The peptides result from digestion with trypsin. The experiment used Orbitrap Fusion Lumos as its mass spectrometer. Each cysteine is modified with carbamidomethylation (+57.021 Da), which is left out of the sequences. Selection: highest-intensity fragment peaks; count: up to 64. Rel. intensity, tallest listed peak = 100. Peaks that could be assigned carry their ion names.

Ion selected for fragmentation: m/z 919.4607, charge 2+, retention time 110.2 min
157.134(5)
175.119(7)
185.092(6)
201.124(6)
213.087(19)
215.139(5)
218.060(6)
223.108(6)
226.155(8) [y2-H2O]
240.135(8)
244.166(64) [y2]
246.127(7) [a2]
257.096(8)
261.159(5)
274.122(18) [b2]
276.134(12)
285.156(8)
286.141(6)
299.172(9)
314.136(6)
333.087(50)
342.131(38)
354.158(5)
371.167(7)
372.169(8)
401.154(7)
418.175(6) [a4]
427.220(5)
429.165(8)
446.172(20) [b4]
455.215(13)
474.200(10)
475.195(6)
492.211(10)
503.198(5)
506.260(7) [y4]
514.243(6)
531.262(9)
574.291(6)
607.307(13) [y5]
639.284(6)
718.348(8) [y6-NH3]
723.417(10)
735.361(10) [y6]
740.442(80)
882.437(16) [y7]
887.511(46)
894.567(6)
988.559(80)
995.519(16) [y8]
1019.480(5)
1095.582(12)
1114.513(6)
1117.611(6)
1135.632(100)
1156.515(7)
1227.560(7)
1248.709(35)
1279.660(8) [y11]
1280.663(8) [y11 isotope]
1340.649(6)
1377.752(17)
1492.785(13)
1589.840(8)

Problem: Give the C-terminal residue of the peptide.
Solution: The residue is lysine (K).

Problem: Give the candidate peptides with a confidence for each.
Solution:
#1 LCGDLGQVLFQTFDPK, 99%

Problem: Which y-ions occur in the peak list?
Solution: y2, y4, y5, y6, y7, y8 and y11.

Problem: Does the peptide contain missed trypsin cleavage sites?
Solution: No missed cleavages.

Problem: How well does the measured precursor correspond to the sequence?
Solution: m/z (calc) = 919.4613; error = -0.6 ppm.